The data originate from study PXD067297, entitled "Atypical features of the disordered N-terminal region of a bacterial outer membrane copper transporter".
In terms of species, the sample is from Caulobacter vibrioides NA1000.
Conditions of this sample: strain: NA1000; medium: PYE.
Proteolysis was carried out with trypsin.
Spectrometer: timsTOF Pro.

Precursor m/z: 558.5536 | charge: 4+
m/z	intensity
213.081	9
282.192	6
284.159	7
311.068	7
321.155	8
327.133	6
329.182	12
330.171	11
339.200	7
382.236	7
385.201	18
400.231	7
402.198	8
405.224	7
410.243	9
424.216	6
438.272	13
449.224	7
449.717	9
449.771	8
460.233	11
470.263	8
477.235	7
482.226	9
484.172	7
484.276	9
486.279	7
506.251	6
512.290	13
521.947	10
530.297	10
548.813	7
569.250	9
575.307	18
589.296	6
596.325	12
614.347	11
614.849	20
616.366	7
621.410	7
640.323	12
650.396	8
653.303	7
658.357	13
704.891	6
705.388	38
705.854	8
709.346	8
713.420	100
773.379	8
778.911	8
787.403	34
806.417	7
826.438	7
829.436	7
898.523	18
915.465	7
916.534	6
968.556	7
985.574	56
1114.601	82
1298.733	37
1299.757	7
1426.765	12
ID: EKAVFTEQALESGKPAAVVEK
Posterior probability: 99%
Modifications: none; Molecular formula: C99H163N25O33; Theoretical neutral mass: 2230.1845 Da; Precursor mass error: +0.3 ppm; Cleavages seen: 10 of 20; Protein: Elongation factor Ts (tsf, B8GWS2); Protein positions: 217-237; Protein's organism: Caulobacter vibrioides; Observed mass: 2230.185 Da
Interpreted peaks: y(6) = 616.366; y(7) = 713.420; y(9) = 898.523; y(9)^2 = 449.771; y(10) = 985.574; y(11) = 1114.601; y(12)^2 = 614.347; y(13) = 1298.733; y(14) = 1426.765; b(3) = 329.182; b(5) = 575.307; y(10)-NH3 = 968.556; y(10)-H2O^2 = 484.276; y(11)-H2O^2 = 548.813; y(14)-H2O^2 = 704.891; y(14)-NH3^2 = 705.388; b(4)-H2O = 410.243; b(6)-H2O = 658.357; b(6)-NH3^2 = 330.171; b(7)-H2O = 787.403; b(8)-H2O = 915.465; int. PAAV = 339.200; int. ESGK = 402.198; int. PAAVV = 438.272; int. VFTE = 477.235